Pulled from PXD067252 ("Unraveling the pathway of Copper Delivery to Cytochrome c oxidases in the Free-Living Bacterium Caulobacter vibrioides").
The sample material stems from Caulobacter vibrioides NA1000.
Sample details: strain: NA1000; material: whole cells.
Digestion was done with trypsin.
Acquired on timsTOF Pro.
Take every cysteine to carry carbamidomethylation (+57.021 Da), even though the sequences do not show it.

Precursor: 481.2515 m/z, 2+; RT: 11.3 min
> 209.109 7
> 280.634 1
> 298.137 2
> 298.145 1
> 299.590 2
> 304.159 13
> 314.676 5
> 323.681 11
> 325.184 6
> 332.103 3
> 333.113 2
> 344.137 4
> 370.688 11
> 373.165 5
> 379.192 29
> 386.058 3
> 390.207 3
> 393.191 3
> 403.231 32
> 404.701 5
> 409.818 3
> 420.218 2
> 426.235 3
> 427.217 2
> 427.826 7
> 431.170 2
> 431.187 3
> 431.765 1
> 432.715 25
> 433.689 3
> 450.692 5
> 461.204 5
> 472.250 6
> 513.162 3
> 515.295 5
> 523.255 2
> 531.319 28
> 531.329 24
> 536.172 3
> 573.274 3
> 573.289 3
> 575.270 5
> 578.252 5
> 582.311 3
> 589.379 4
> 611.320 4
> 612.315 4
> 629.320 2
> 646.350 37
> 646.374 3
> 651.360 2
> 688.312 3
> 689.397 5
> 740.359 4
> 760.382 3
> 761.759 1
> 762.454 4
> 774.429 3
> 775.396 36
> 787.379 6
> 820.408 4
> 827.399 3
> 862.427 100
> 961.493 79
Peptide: VSEDKVER (confidence 99%)
Chemical formula: C39H68N12O16
Mass error: +0.9 ppm
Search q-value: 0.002
Observed mass: 960.488 Da
Peptide ends: one end was not made by the enzyme
Fragment annotation:
y2	304.159
y3	403.231
y4	531.329
y5	646.350
y5(2+)	323.681
y6	775.396
y7	862.427
b4	431.170
b7	787.379
y5-NH3	629.320
y5-H2O(2+)	314.676
y6-H2O(2+)	379.192
b3-H2O	298.137
prec-H2O(2+)	472.250
prec	961.493